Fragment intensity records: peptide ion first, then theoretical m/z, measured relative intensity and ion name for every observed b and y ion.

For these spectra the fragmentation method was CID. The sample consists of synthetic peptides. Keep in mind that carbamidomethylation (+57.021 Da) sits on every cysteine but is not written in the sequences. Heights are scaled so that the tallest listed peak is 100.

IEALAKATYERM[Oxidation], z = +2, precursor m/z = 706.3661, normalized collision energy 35
```text
786.345 [100] y6
585.303 [83] y10(2+)
914.440 [59] y7
697.424 [50] b7
985.477 [47] y8
623.843 [34] b11(2+)
314.171 [32] b3
715.308 [28] y5
614.260 [16] y4
243.134 [15] b2
549.784 [15] y9(2+)
498.292 [14] b5
649.824 [13] y11(2+)
399.740 [9] b8(2+)
1169.598 [9] y10
427.255 [8] b4
798.472 [8] b8
322.154 [7] y2
451.197 [7] y3
1098.561 [7] y9
457.724 [6] y7(2+)
493.242 [6] y8(2+)
1090.578 [6] b10
626.387 [5] b6
961.535 [4] b9
313.697 [2] b6(2+)
1246.679 [2] b11
```

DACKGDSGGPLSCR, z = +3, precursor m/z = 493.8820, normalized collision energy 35
```text
316.663 [100] y5(2+)
422.182 [50] y3
647.245 [49] b6
848.320 [31] b9
632.318 [24] y5
345.174 [18] y6(2+)
529.732 [18] b11(2+)
424.664 [16] b9(2+)
535.266 [15] y4
473.190 [11] b10(2+)
335.150 [10] y2
573.248 [10] b12(2+)
791.299 [7] b8
417.200 [6] y8(2+)
567.272 [6] y11(2+)
187.071 [5] b2
373.684 [5] y7(2+)
347.102 [4] b3
475.197 [4] b4
689.340 [4] y6
396.153 [3] b8(2+)
653.264 [3] b13(2+)
734.277 [3] b7
211.594 [2] y3(2+)
503.225 [2] y10(2+)
746.361 [2] y7
175.119 [1] y1
268.136 [1] y4(2+)
532.218 [1] b5
```

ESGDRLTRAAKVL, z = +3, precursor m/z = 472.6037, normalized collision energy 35
```text
642.855 [100] b12(2+)
593.320 [61] b11(2+)
514.340 [38] y9(2+)
643.881 [21] y12(2+)
529.273 [11] b10(2+)
231.170 [8] y2
600.365 [7] y11(2+)
458.236 [6] b8(2+)
389.130 [4] b4
436.290 [4] y8(2+)
359.265 [3] y3
379.748 [3] y7(2+)
329.224 [2] y6(2+)
501.340 [2] y5
571.854 [2] y10(2+)
657.441 [1] y6
```

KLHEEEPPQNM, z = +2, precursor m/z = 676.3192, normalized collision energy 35
```text
586.265 [100] y5
766.373 [89] b6
601.794 [86] b10(2+)
1088.537 [25] b9
544.772 [22] b9(2+)
637.330 [14] b5
489.213 [10] y4
863.426 [10] b7
1110.452 [7] y9
264.101 [6] y2
379.245 [6] b3
508.288 [5] b4
973.393 [5] y8
612.272 [4] y10(2+)
715.308 [3] y6
960.479 [3] b8
242.186 [2] b2
432.217 [2] b7(2+)
480.743 [2] b8(2+)
844.351 [2] y7
392.160 [1] y3
1223.536 [1] y10
```

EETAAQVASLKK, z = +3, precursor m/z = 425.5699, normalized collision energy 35
```text
458.285 [100] y9(2+)
546.361 [64] y5
475.324 [36] y4
630.273 [27] b6
645.429 [27] y6
273.684 [18] y5(2+)
360.140 [18] b3
323.218 [9] y6(2+)
387.248 [9] y7(2+)
```

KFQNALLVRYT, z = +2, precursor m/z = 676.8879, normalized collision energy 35
```text
617.359 [100] b10(2+)
651.382 [93] y5
764.466 [90] y6
439.230 [82] y3
535.827 [82] b9(2+)
1224.674 [82] y10
1077.605 [72] y9
538.298 [70] y4
949.547 [67] y8
835.504 [50] y7
914.546 [47] b8
815.477 [30] b7
276.171 [23] b2
589.309 [22] b5
539.306 [20] y9(2+)
702.393 [20] b6
612.840 [10] y10(2+)
518.272 [8] b4
404.229 [6] b3
1070.647 [5] b9
283.129 [3] y2
382.737 [3] y6(2+)
326.195 [2] y5(2+)
408.242 [2] b7(2+)
418.255 [2] y7(2+)
1233.710 [2] b10
475.277 [1] y8(2+)
```

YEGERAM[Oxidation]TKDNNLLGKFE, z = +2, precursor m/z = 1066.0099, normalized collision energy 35
```text
918.949 [100] b16(2+)
992.483 [78] b17(2+)
919.957 [67] y16(2+)
934.499 [67] y8
1197.521 [61] b10
826.925 [22] y14(2+)
1651.774 [22] b14
480.245 [17] y4
1049.526 [17] y9
1082.494 [17] b9
1538.690 [17] b13
593.329 [11] y5
635.278 [11] b5
706.315 [11] b6
853.351 [11] b7
984.478 [11] y17(2+)
1278.669 [11] y11
1425.606 [11] b12
1652.842 [11] y14
854.902 [6] b15(2+)
1177.621 [6] y10
1311.563 [6] b11
1708.796 [6] b15
```

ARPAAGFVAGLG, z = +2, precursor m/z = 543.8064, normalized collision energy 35
```text
506.290 [100] b11(2+)
449.748 [14] b10(2+)
898.489 [11] b10
841.468 [8] b9
770.431 [6] b8
859.467 [4] y10
317.182 [3] y4
416.250 [3] y5
524.294 [3] b6
671.362 [3] b7
228.146 [2] b2
246.145 [2] y3
421.238 [2] b9(2+)
189.123 [1] y2
385.719 [1] b8(2+)
467.272 [1] b5
508.288 [1] y11(2+)
620.340 [1] y7
691.377 [1] y8
```